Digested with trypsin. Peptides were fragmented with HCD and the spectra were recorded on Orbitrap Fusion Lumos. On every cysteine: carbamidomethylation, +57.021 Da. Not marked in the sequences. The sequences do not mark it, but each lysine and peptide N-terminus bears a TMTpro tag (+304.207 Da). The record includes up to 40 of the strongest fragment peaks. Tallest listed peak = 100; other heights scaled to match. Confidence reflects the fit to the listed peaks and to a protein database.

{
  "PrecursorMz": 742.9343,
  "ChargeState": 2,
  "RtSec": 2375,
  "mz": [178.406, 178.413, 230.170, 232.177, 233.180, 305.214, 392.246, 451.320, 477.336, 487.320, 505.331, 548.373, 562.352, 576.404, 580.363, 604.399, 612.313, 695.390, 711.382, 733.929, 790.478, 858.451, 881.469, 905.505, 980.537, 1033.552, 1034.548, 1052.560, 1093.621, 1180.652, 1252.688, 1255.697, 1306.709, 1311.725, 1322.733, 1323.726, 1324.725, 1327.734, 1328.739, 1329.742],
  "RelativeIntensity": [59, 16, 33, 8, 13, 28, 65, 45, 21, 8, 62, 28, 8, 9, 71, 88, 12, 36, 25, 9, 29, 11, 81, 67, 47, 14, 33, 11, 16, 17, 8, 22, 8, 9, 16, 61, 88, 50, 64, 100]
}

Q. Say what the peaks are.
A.
305.214  cleaved tag
392.246  b1
451.320  y1
477.336  a2
487.320  b2-H2O
505.331  b2
562.352  y2-H2O
576.404  a3
580.363  y2
604.399  b3
695.390  y3
733.929  precursor-H2O++
790.478  b4
881.469  y4
905.505  b5
980.537  y5
1034.548  b6
1093.621  y6

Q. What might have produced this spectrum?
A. SIVWDEK
Estimated probability: 0.99

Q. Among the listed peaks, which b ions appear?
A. b1, b2, b3, b4, b5 and b6.

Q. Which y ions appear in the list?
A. y1, y2, y3, y4, y5 and y6.

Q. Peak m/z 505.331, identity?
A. Peak at m/z 505.331, assigned b2: the first 2 residues (SI), charge 1+.